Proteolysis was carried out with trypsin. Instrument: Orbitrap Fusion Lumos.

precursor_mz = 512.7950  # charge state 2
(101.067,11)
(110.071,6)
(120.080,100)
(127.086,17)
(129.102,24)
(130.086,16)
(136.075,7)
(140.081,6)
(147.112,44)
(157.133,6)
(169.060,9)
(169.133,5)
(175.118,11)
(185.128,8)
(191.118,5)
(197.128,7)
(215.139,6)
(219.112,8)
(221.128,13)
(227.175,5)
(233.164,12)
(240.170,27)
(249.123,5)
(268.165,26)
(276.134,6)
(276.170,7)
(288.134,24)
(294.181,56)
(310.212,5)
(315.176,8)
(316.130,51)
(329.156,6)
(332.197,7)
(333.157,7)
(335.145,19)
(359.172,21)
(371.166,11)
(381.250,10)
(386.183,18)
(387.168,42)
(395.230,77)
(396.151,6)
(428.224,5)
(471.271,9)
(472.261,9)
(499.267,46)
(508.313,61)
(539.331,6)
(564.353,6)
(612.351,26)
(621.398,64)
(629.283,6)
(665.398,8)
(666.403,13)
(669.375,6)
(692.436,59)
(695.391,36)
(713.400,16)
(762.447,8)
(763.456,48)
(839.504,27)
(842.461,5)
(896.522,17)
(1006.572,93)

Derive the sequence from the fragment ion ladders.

For precursor m/z 512.7950 and charge 2+: neutral mass 1023.575 Da.

y series, reading in from the C-terminus, initial value water plus a proton (19.018):
y1 147.112: +128.094 = K
y2 294.181: +147.069 = F
y3 395.230: +101.049 = T
y4 508.313: +113.083 = L/I
y5 621.398: +113.085 = L/I
y6 692.436: +71.038 = A
y7 839.504: +147.068 = F
y8 896.522: +57.018 = G
The whole peptide (MH+) lies 128.06 above the last y ion, matching Q

Peptide matched to the spectrum: QGFALITFK, computed mass 1023.575 Da. Caveat: nothing in these steps tells L from I.

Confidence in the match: very strong, 99%
Assignments: 120.080 -> imm F, 129.102 -> y1-H2O, 130.086 -> y1-NH3, 147.112 -> y1, 157.133 -> AL-CO internal, 169.060 -> b2-NH3, 185.128 -> AL internal, 191.118 -> FA-CO internal, 197.128 -> IT-H2O internal, 215.139 -> IT internal, 219.112 -> FA internal, 221.128 -> TF-CO internal, 227.175 -> LI internal, 249.123 -> TF internal, 276.134 -> GFA internal, 276.170 -> y2-H2O, 294.181 -> y2, 316.130 -> b3-NH3, 332.197 -> FAL internal, 333.157 -> b3, 386.183 -> b4-H2O, 387.168 -> b4-NH3, 395.230 -> y3, 499.267 -> b5-H2O, 508.313 -> y4, 612.351 -> b6-H2O, 621.398 -> y5, 692.436 -> y6, 713.400 -> b7-H2O, 839.504 -> y7, 896.522 -> y8